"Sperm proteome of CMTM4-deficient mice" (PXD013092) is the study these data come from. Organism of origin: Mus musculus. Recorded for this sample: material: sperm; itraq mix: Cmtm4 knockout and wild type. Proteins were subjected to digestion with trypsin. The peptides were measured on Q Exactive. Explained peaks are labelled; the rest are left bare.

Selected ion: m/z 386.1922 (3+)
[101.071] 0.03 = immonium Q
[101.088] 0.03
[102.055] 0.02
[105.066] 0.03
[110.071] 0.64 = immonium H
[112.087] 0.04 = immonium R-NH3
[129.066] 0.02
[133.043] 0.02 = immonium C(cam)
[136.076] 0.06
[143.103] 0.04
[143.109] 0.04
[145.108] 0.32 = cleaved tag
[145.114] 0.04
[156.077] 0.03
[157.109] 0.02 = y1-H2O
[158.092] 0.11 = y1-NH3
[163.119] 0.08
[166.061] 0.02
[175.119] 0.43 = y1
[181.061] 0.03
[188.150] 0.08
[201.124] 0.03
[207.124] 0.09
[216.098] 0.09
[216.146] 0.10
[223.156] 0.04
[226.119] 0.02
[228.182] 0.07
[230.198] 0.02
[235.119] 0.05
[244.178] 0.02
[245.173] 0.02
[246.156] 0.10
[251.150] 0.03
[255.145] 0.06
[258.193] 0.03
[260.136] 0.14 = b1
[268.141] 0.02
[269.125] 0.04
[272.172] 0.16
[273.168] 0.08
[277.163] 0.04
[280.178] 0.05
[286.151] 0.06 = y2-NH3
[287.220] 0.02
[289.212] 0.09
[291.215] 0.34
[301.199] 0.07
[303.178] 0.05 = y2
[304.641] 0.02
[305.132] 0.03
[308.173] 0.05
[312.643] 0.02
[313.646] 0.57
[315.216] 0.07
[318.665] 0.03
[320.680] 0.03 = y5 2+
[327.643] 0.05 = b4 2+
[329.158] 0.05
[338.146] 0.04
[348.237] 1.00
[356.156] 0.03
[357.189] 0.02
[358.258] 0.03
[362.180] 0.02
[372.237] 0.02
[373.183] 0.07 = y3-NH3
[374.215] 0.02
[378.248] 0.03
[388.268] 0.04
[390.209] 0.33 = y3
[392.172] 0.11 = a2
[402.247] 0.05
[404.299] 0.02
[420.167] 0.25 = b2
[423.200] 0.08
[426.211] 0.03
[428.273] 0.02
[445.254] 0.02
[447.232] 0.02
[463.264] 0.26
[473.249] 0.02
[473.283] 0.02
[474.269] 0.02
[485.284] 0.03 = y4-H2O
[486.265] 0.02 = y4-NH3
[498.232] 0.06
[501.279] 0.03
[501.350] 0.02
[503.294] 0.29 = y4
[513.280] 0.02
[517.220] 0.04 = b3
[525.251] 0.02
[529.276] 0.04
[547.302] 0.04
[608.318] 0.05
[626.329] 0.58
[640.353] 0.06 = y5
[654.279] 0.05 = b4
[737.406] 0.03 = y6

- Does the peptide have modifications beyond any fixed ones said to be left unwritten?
  Yes, specifically an iTRAQ 4-plex tag on the N-terminus and carbamidomethylation on C2.

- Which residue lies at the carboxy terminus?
  R, that is, arginine.

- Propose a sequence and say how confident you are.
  {"[iTRAQ4plex]-DC[Carbamidomethyl]PHISQR": "very strong, 99%"}

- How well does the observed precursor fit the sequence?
  The theoretical m/z is 386.1932, which gives an error of -2.5 ppm.

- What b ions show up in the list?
  b1, b2, b3 and b4.

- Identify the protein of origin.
  Polymerase delta-interacting protein 2 (Poldip2, Q91VA6), residues 142 to 149.

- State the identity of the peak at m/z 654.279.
  The annotation at m/z 654.279 is b4, which stands for the first 4 residues (DCPH), charge 1+.